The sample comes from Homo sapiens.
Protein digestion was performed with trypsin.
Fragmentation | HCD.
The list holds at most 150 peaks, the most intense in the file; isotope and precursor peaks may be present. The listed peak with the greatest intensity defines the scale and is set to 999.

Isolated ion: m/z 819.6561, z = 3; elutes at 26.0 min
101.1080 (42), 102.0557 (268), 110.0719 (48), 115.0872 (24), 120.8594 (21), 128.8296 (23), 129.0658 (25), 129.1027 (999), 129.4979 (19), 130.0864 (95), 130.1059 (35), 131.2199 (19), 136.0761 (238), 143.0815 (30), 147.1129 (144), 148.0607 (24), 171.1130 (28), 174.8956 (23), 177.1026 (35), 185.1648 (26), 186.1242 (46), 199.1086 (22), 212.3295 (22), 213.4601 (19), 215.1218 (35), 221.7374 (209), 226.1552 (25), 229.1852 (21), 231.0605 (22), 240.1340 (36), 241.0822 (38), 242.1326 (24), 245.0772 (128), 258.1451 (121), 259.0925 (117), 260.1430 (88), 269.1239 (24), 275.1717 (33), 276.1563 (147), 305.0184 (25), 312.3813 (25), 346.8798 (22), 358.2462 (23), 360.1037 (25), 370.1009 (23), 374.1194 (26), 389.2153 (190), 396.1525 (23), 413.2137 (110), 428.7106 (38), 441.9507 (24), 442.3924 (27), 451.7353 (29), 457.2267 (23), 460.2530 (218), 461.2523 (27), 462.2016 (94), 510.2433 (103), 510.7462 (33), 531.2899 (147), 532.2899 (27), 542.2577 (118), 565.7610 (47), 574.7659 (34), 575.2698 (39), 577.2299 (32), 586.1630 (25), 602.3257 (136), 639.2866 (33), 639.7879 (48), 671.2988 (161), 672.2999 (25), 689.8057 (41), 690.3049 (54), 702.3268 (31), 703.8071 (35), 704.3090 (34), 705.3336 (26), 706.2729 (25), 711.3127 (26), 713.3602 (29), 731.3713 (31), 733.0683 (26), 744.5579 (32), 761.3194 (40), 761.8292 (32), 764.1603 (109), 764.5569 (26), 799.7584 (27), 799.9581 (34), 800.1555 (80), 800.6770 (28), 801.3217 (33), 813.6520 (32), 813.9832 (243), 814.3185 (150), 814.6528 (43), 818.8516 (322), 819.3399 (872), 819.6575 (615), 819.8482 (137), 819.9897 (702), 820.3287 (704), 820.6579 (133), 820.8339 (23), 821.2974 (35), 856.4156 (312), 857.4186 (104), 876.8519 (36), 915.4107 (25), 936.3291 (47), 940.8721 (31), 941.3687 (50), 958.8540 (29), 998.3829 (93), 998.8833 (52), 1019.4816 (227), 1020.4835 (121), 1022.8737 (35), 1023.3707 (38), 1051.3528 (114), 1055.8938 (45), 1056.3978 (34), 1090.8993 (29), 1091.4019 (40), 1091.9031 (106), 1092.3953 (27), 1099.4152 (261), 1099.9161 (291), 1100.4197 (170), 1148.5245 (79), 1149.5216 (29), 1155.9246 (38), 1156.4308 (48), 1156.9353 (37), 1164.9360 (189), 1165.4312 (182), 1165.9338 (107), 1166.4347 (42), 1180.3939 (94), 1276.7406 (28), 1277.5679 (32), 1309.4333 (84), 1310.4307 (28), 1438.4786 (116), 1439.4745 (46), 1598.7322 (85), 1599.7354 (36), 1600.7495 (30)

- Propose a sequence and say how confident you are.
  {"KMSDDEDDDEEEYGKEEHEK": "very strong, 99%"}

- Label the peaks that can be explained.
  101.1080 = a1; 102.0557 = immonium E; 110.0719 = immonium H; 129.1027 = y1-H2O; 130.0864 = y1-NH3; 130.1059 = y1-H2O isotope; 136.0761 = immonium Y; 147.1129 = y1; 186.1242 = GK internal; 231.0605 = DD internal; 241.0822 = EE-H2O internal; 242.1326 = b2-H2O; 245.0772 = DE internal; 258.1451 = y2-H2O; 259.0925 = EE internal; 260.1430 = b2; 276.1563 = y2; 360.1037 = DDE internal; 374.1194 = DEE internal; 396.1525 = EEH internal; 413.2137 = y3; 428.7106 = y7++; 462.2016 = b4; 510.2433 = y8++; 510.7462 = y8++ isotope; 542.2577 = y4; 565.7610 = y9-H2O++; 574.7659 = y9++; 575.2698 = y9++ isotope; 577.2299 = b5; 639.2866 = y10++; 639.7879 = y10++ isotope; 671.2988 = y5; 672.2999 = y5 isotope; 703.8071 = y11++; 704.3090 = y11++ isotope; 706.2729 = b6; 761.3194 = y12++; 813.6520 = p-H2O+++; 813.9832 = p-NH3+++; 814.3185 = p-NH3+++ isotope; 814.6528 = p-NH3+++ 2nd isotope; 819.6575 = p+++; 819.9897 = p+++ isotope; 820.3287 = p+++ 2nd isotope; 820.6579 = p+++ 3rd isotope; 821.2974 = b7; 856.4156 = y7; 857.4186 = y7 isotope; 936.3291 = b8; 940.8721 = y15++; 941.3687 = y15++ isotope; 998.3829 = y16++; 998.8833 = y16++ isotope; 1019.4816 = y8; 1020.4835 = y8 isotope; 1022.8737 = b17++; 1023.3707 = b17++ isotope; 1051.3528 = b9; 1055.8938 = y17++; 1056.3978 = y17++ isotope; 1090.8993 = y18-NH3++; 1091.4019 = y18-NH3++ isotope; 1099.4152 = y18++; 1099.9161 = y18++ isotope; 1100.4197 = y18++ 2nd isotope; 1148.5245 = y9; 1149.5216 = y9 isotope; 1155.9246 = b19++; 1156.4308 = b19++ isotope; 1156.9353 = b19++ 2nd isotope; 1164.9360 = y19++; 1165.4312 = y19++ isotope; 1165.9338 = y19++ 2nd isotope; 1166.4347 = y19++ 3rd isotope; 1180.3939 = b10; 1277.5679 = y10; 1309.4333 = b11; 1310.4307 = b11 isotope; 1438.4786 = b12; 1439.4745 = b12 isotope

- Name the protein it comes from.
  Transcription elongation factor SPT6 (SUPT6H, Q7KZ85), residues 123 to 142.

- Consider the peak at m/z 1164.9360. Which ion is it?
  The peak at m/z 1164.9360 comes from y19++, that is, the last 19 residues (MSDDEDDDEEEYGKEEHEK), charge 2+.

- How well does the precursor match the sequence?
  Theoretical m/z 819.6555; mass error +0.8 ppm.